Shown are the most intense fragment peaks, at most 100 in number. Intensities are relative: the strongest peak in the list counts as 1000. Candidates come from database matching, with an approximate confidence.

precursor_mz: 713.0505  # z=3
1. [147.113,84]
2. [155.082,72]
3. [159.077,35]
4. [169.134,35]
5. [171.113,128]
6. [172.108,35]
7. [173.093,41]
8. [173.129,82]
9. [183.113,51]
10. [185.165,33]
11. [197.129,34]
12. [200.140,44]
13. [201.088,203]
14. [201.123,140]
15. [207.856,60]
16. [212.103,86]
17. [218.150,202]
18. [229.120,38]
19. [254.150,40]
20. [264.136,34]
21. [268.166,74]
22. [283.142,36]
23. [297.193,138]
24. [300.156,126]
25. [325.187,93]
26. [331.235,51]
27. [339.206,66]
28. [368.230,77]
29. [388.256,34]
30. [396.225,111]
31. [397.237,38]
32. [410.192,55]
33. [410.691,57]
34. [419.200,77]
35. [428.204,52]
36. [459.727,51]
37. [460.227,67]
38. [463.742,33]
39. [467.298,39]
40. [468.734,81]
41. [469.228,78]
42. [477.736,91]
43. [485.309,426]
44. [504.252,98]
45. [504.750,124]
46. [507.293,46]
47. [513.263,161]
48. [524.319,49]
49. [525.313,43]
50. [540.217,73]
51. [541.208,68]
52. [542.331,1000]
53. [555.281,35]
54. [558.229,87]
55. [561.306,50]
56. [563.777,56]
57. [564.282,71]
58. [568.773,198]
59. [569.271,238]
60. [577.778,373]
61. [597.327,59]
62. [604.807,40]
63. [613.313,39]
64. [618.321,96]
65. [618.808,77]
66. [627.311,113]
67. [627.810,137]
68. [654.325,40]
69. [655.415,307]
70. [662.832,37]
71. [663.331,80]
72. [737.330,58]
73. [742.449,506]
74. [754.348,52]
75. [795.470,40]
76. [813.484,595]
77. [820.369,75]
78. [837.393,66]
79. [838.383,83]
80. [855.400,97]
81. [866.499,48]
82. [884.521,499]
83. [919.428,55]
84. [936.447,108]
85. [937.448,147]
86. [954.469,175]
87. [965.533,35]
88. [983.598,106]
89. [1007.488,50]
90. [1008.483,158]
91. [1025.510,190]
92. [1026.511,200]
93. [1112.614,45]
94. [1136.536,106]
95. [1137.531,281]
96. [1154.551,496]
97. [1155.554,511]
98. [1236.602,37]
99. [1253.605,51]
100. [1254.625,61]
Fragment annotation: 147.11 y1, 218.15 y2, 331.24 y3, 388.26 y4, 485.31 y5, 542.33 y6, 655.42 y7, 742.45 y8, 813.48 y9, 884.52 y10, 983.60 y11, 558.23 b4, 754.35 b6, 855.40 b7, 428.20 b7^2+, 954.47 b8, 477.74 b8^2+, 1025.51 b9, 1154.55 b10, 577.78 b10^2+, 627.31 b11^2+, 662.83 b12^2+, 200.14 y2-H2O, 201.12 y2-NH3, 795.47 y9-H2O, 540.22 b4-H2O, 541.21 b4-NH3, 737.33 b6-NH3, 837.39 b7-H2O, 419.20 b7-H2O^2+, 937.45 b8-NH3, 468.73 b8-H2O^2+, 469.23 b8-NH3^2+, 1007.49 b9-H2O, 1008.48 b9-NH3, 504.25 b9-H2O^2+, 1136.54 b10-H2O, 1137.53 b10-NH3, 568.77 b10-H2O^2+, 1236.60 b11-NH3, 264.14 a2, 155.08 int GP, 159.08 int AS, 169.13 int PV-CO, 171.11 int VA, 173.09 int AE-CO, 197.13 int PV, 201.09 int AE, 212.10 int GPG, 229.12 int EV, 268.17 int IGP, 300.16 int VAE, 325.19 int IGPG, 339.21 int PGLA, 597.33 int PVTVAE, 504.75 b9-H2O^2+ 13C, 569.27 b10-H2O^2+ 13C, 627.81 b11^2+ 13C, 1026.51 b9 13C, 1155.55 b10 13C
Sequence: QYEHPVTVAEVAASIGPGLAK - confident, 99%
Mods: none | Monoisotopic mass: 2136.1215 Da | Observed mass: 2136.130 Da | Order not shown by the fragments: Q1-H4, P5-V6

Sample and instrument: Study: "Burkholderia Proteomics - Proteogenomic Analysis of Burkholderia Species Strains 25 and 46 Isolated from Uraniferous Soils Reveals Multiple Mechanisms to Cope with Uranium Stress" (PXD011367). Sampled organism(s): Burkholderia sp. H5.7(2011). Experimental condition: strain: SRS-46; genome: SAMN08567954; material: cells; treatment: untreated (no uranium); dose: 0 µM uranium; time: 1 day; medium: 4 M medium with 0.04% yeast extract. Protease used: trypsin. These spectra were measured on Q Exactive.